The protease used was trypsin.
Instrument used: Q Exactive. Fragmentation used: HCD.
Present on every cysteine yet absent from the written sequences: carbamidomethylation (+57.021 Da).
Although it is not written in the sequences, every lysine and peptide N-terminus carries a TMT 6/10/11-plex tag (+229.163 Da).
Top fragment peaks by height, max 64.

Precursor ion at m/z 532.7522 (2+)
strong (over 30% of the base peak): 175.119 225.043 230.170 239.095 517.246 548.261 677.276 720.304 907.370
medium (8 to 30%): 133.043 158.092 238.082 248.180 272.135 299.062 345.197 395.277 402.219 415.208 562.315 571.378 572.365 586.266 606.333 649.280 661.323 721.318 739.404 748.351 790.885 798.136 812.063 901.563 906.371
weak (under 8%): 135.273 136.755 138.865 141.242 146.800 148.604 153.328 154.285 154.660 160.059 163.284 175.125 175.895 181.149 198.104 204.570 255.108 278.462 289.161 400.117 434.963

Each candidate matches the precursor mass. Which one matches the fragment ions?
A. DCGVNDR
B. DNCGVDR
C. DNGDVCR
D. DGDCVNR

Answer: D (DGDCVNR). The b and y ions that match come to 4 for A, 3 for B, 3 for C and 8 for D.

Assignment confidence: very high, 99%
Assignments:
133.04	imm(C(cam))
158.09	y_1-17
175.12	y_1
230.17	intact tag
272.14	y_2-17
289.16	y_2
345.20	b_1
402.22	b_2
517.25	b_3
548.26	y_4
649.28	a_4
677.28	b_4
720.30	y_6